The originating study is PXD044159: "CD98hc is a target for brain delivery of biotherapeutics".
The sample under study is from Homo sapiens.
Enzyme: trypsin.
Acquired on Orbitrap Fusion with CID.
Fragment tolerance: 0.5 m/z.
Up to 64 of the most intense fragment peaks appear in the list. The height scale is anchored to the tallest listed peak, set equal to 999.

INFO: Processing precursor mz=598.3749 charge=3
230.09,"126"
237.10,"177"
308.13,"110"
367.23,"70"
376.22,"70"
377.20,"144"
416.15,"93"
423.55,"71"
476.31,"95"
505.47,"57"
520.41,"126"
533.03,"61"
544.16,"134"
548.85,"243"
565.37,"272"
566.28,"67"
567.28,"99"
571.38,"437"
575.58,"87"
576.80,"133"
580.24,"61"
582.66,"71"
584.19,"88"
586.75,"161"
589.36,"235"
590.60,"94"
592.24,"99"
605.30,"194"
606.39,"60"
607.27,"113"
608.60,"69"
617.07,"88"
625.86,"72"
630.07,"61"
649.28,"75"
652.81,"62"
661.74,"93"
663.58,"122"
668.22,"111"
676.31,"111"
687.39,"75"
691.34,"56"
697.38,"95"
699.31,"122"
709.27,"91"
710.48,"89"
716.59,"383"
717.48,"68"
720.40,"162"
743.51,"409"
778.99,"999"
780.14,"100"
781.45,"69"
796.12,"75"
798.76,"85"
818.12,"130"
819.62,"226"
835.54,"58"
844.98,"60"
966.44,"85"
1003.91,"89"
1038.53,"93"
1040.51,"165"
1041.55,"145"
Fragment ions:
| m/z | ion |
|---|---|
| 376.22 | y1 +K(+229.16) |
| 367.23 | y2^2+ +K(+229.16) |
| 505.47 | y4^2+ +YL |
| 548.85 | y5^2+ +S |
| 605.30 | y6^2+ +I |
| 743.51 | y8^2+ +YI |
| 778.99 | y9^2+ +A |
| 237.10 | b2 +VH |
| 308.13 | b3 +A |
| 584.19 | b5 +YI |
| 697.38 | b6 +I |
| 716.59 | y2-17 |
| 717.48 | y2-17 13C |
Top candidate: VHAYIISYLK(+229.16)K(+229.16) (confidence 99%)
Share of listed intensity explained: 34%